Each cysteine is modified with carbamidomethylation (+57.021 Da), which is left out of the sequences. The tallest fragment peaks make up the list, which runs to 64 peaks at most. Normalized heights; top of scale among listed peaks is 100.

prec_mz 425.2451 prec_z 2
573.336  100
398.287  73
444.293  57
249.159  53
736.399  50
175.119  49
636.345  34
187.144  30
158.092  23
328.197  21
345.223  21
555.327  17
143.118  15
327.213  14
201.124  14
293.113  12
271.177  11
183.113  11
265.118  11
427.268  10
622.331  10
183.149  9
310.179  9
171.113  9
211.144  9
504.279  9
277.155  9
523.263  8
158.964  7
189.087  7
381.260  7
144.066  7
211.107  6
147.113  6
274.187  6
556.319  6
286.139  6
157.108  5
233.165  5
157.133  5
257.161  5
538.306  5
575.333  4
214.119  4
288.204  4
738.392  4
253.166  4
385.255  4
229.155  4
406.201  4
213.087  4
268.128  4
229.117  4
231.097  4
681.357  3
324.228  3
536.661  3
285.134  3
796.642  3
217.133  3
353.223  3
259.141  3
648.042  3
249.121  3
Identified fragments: 143.118 int. GL-CO | 157.108 y1-H2O | 158.092 y1-NH3 | 171.113 int. GL | 175.119 y1 | 201.124 int. EV-CO | 211.107 int. EV-H2O | 229.117 int. EV | 249.159 a2 | 259.141 b2-H2O | 265.118 int. YE-CO | 268.128 int. EVG-H2O | 271.177 y2-NH3 | 277.155 b2 | 286.139 int. EVG | 288.204 y2 | 293.113 int. YE | 327.213 y3-H2O | 328.197 y3-NH3 | 345.223 y3 | 406.201 b3 | 427.268 y4-NH3 | 444.293 y4 | 555.327 y5-H2O | 573.336 y5 | 736.399 y6
First choice: LYEVGLR (0.65) or LYEVGIR (0.35)
Mass alone cannot separate the I and L versions.

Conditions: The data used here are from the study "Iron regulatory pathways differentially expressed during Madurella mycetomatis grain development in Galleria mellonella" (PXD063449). Species: Madurella mycetomatis. Recorded for this sample: strain: MM55; material: mycelia; treatment: iron limitation; time: 7 days; medium: iron-deplete yeast nitrogen base with glucose and glutamine, pH 6.5; extract: SDS lysate, FASP tryptic digest. The protease here was trypsin. These are HCD spectra acquired on Q Exactive.